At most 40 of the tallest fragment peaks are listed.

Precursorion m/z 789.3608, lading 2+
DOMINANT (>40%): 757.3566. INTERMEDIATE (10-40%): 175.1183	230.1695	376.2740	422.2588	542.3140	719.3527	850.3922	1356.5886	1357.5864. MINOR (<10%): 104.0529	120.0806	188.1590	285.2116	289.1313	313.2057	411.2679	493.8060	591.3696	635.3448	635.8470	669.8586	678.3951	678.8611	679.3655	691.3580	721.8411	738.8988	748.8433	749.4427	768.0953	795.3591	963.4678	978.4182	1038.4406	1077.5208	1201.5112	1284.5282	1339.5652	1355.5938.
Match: [TMT6plex]-M[Oxidation]YNEMINMMR
Conf.: strong, 90%
Other possibilities: n/a
Modified residues: a TMT 6/10/11-plex tag on the N-terminus and oxidation on M1; Formula: C62[13C]4H109N16[15N]O19S4; Monoisotopic mass: 1576.7073 Da; Intensity explained: 50%; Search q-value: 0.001; Measured neutral mass: 1576.707 Da
Peaks accounted for: 104.0529 -> immonium M; 175.1183 -> y_1; 230.1695 -> intact tag; 289.1313 -> y_2-NH3; 719.3527 -> b_4-CH4SO; 757.3566 -> parent-CH4SO 2+; 795.3591 -> y_6; 850.3922 -> b_5-CH4SO; 1038.4406 -> y_8; 1077.5208 -> b_7-CH4SO; 1201.5112 -> y_9

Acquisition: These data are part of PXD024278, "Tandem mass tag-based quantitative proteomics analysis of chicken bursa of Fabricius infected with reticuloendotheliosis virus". The biological material was derived from Gallus gallus. Experimental condition: strain: specific-pathogen-free chicken; material: bursa of Fabricius; fraction: 8. Proteins were subjected to digestion with trypsin. Which instrument and fragmentation? Q Exactive Plus and HCD.